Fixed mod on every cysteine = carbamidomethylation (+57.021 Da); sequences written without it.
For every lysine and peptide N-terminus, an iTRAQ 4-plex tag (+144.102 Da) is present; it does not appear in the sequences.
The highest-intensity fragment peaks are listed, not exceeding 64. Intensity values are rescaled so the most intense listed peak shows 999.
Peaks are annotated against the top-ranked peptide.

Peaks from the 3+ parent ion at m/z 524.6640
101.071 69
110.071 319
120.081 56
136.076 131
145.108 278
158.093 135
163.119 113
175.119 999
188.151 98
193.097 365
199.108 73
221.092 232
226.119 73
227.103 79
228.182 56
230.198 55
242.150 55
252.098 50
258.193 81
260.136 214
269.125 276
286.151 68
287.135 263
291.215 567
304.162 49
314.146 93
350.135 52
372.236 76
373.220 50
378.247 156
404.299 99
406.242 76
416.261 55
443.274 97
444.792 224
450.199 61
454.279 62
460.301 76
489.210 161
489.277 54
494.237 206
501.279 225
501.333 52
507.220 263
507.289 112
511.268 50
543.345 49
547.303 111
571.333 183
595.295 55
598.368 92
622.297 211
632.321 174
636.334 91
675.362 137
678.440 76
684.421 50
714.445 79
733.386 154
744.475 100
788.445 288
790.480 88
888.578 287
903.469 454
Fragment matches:
101.071: imm(Q)
145.108: whole tag
230.198: a1
258.193: b1
291.215: y1
372.236: b2
406.242: y2
443.274: b3
444.792: y5++
501.333: y6++
571.333: b4
678.440: y3
684.421: b5
888.578: y5
Likeliest peptide: INAQLPLKDK - 99%
Modified residues: only the fixed ones | Calculated mass: 1570.9772 Da | Share of listed intensity explained: 22% | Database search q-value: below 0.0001 | Protein match: Dephospho-CoA kinase domain-containing protein (Dcakd, Q8BHC4) | Location: 159-168 | Protein's organism: Mus musculus | Stretches of unproven order: P6-L7

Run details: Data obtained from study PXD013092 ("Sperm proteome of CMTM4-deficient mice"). Species: Mus musculus. Experimental condition: material: sperm; itraq mix: Cmtm4 knockout and wild type. Proteins were subjected to digestion with trypsin. What were the spectra measured on? Q Exactive.